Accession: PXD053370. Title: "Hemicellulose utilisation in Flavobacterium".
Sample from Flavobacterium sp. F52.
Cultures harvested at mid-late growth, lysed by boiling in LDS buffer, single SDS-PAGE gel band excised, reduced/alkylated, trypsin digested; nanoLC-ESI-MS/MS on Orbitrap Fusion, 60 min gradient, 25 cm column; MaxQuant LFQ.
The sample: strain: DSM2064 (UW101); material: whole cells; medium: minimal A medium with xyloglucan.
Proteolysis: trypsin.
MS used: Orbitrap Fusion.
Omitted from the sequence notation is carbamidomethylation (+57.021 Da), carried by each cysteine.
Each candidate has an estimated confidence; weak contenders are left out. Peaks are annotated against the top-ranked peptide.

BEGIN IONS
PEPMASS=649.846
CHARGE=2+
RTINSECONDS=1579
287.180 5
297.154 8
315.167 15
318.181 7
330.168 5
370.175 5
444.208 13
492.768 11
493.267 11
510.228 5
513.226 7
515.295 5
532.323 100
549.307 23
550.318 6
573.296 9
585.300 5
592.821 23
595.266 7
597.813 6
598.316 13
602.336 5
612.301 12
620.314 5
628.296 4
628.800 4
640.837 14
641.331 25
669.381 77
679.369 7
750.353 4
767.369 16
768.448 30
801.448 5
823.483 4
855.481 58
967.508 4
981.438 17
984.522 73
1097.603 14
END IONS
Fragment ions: 532.32: y4 | 669.38: y5 | 768.45: y6 | 855.48: y7 | 984.52: y8 | 492.77: y8(2+) | 1097.60: y9 | 549.31: y9(2+) | 592.82: y10(2+) | 315.17: b3 | 444.21: b4 | 767.37: b7 | 515.30: y4-17 | 297.15: b3-18 | 513.23: b5-18 | 612.30: b6-18 | 640.84: prec-18(2+) | 641.33: prec-17(2+) | 330.17: int. SIE | 493.27: y8(2+)+i
Best hit: NSIESVHPFLR
Assignment confidence: 0.99
Other possibilities: none
Modifications: none
Formula: C58H91N17O17
Calculated monoisotopic mass: 1297.6779 Da